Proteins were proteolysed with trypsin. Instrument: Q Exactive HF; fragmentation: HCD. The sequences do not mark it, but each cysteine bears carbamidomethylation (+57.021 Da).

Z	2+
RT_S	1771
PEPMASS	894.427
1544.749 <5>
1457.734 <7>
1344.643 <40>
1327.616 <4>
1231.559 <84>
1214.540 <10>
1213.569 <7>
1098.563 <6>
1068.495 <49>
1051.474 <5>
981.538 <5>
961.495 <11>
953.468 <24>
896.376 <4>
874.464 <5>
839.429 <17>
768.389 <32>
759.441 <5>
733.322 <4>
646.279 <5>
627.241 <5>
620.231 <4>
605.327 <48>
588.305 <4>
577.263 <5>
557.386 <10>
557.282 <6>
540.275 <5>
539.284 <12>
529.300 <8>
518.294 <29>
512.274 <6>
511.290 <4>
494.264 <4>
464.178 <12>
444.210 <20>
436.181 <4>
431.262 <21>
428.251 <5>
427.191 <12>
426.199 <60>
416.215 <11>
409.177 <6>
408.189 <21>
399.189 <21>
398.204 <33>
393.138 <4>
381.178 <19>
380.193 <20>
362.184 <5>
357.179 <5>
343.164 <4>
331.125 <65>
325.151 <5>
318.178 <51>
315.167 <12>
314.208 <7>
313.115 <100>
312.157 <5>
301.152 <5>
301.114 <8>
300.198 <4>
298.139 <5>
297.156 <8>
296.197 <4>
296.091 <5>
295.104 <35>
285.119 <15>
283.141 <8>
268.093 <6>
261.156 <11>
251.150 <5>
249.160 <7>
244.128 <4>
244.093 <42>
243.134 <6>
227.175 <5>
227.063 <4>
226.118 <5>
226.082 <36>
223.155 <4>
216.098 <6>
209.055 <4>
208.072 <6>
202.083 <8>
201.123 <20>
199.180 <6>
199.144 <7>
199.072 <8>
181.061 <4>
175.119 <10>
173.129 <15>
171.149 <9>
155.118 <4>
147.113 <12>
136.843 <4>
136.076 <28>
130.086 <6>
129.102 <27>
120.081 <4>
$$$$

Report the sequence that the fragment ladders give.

The precursor ion (m/z 894.427, charge 2+) has a neutral mass of 1786.839 Da.

y series, read from the C-terminus, starting from water plus a proton (19.018):
y1 147.113: +128.095 = K
y2 261.156: +114.043 = N
y3 318.178: +57.022 = G
y4 431.262: +113.084 = L/I
y5 518.294: +87.032 = S
y6 605.327: +87.033 = S
y7 768.389: +163.062 = Y
y8 839.429: +71.040 = A
y9 953.468: +114.039 = N
y10 1068.495: +115.027 = D
y11 1231.559: +163.064 = Y
y12 1344.643: +113.084 = L/I
y13 1457.734: +113.091 = L/I
y14 1544.749: +87.015 = S
Last y ion to MH+: 243.10 = a mass that would fit D + Q, or E + N, or G + W

b series, reading in from the N-terminus, initial value a proton (1.007):
b2 244.093: +243.086 = a mass that would fit D + Q, or E + N, or G + W
b3 331.125: +87.032 = S
b4 444.210: +113.085 = L/I

Sequence with mass gaps: [gap 243.086]SLLYDNAYSSLGNK. I and L are not distinguished.

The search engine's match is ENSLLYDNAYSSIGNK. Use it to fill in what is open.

The gap of 243.086 is EN, calculated 243.086.
Calculated mass 1786.837 Da; observed 1786.839 Da.

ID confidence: 99%
Ion assignments: 147.113 [y1], 261.156 [y2], 318.178 [y3], 431.262 [y4], 518.294 [y5], 605.327 [y6], 768.389 [y7], 839.429 [y8], 953.468 [y9], 1068.495 [y10], 1231.559 [y11], 1344.643 [y12], 1457.734 [y13], 1544.749 [y14], 244.093 [b2], 331.125 [b3], 444.210 [b4], 129.102 [y1-H2O], 130.086 [y1-NH3], 244.128 [y2-NH3], 301.152 [y3-NH3], 588.305 [y6-NH3], 1051.474 [y10-NH3], 1214.540 [y11-NH3], 1327.616 [y12-NH3], 226.082 [b2-H2O], 313.115 [b3-H2O], 426.199 [b4-H2O], 539.284 [b5-H2O], 216.098 [a2], 416.215 [a4], 173.129 [SL-CO internal], 199.180 [LL-CO internal], 201.123 [SL internal], 202.083 [NS internal], 227.175 [LL internal], 296.197 [SLL-H2O internal], 297.156 [NSL-H2O internal], 301.114 [DNA internal], 314.208 [SLL internal], 315.167 [NSL internal], 393.138 [YDN internal], 428.251 [NSLL internal], 436.181 [NAYS internal], 464.178 [YDNA internal], 136.076 [Imm-Y]